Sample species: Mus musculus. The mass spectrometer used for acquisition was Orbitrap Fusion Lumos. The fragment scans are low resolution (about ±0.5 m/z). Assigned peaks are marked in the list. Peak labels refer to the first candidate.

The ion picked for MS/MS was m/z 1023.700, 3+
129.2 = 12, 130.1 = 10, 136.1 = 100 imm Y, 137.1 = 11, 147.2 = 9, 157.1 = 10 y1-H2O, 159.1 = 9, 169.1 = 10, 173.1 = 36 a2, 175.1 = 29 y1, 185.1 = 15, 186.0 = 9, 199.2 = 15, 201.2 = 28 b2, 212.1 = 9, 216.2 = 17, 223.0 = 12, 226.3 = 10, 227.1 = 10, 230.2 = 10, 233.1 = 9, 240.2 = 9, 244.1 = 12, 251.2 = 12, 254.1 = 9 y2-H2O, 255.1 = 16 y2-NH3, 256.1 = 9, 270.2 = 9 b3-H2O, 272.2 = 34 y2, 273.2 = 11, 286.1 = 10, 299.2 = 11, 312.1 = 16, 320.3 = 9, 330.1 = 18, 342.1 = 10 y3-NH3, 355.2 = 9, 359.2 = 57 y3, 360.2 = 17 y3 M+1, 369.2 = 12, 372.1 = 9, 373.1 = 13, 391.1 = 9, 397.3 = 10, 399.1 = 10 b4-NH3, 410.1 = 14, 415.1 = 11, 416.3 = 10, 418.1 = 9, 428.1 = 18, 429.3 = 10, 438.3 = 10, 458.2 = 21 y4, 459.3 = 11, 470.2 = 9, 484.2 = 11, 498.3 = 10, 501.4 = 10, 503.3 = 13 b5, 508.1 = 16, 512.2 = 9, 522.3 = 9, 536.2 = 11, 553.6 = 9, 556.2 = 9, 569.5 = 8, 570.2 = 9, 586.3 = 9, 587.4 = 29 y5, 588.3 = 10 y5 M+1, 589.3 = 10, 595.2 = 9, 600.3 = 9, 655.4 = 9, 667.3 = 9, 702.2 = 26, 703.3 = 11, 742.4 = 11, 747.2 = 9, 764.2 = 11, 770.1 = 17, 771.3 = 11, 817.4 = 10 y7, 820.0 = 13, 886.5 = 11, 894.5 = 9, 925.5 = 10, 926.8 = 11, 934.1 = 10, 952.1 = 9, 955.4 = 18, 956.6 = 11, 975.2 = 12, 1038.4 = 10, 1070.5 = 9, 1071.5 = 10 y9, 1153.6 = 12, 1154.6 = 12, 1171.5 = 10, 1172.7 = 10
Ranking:
- SISQSSTDS(ph)YSSAASY(ph)TDSS(ph)DDEVSPR - speculative, 25%
- SISQSS(ph)TDSYSSAASY(ph)TDSS(ph)DDEVSPR - speculative, 20%
- SISQSST(ph)DSYSSAASY(ph)TDSS(ph)DDEVSPR - speculative, 10%
- SISQSSTDSYSSAAS(ph)Y(ph)TDSS(ph)DDEVSPR - speculative, 5%
The fragments leave the site open.